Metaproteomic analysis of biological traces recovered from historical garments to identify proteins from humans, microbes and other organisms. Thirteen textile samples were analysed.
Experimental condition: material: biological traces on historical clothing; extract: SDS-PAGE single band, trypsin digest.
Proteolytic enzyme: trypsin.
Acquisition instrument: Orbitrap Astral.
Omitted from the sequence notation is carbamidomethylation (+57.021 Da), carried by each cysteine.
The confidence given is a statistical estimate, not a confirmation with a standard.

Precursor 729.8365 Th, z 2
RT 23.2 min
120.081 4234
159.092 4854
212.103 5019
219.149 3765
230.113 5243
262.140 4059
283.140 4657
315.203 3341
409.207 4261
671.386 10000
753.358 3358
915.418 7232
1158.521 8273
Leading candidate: AGTAGWYNSAAFDK, 90%
Molecular formula: C66H91N17O21; Calculated mass: 1457.6575 Da; Error: +0.6 ppm; Backbone bonds with an ion: 5 of 13; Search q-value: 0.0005; Precursor neutral mass: 1457.658 Da
Fragment annotation: 120.081 [imm. F] | 159.092 [imm. W] | 212.103 [b3-H2O+] | 230.113 [b3+] | 262.140 [y2+] | 283.140 [b4-H2O+] | 409.207 [y3+] | 915.418 [y8+] | 1158.521 [y10+]